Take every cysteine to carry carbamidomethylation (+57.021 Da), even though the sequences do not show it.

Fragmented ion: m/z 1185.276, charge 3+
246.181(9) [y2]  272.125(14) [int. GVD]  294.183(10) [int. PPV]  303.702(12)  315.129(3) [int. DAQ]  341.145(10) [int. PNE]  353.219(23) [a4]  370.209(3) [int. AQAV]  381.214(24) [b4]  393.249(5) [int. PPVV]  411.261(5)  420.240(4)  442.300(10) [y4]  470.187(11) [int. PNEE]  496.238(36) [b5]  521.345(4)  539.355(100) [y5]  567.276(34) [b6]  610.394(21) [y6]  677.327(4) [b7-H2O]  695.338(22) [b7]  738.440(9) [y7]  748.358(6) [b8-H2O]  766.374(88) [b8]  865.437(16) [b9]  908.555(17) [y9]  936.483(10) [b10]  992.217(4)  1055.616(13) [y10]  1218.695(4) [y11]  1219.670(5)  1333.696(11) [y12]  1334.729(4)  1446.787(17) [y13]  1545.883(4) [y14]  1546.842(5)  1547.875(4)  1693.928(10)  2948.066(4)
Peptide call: [Gln->pyro-Glu]-QLGVDAQAVALGNPNEETAFVLDYFGIQAPPVVK - secure, 99%
Modifications: cyclisation to pyroglutamate on the N-terminus
Elemental formula: C163H249N39O50
Monoisotopic mass: 3552.8141 Da
Matched intensity: 90%
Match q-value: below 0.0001
Source protein: Probable manganese-dependent inorganic pyrophosphatase (ppaC, O68579)
Location: 29-62
Order taken from the database: Q1-V4, L11-F20, G26-I27, P31-V32, V33-K34

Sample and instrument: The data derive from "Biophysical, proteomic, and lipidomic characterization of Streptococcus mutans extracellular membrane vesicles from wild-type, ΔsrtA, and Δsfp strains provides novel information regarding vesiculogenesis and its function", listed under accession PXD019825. The biological material was derived from Streptococcus mutans serotype C. The sample: material: cytoplasmic membrane; medium: Terleckyj defined medium; genotype: sfp deletion. Proteins were cut into peptides with trypsin. The instrument used was Q Exactive HF.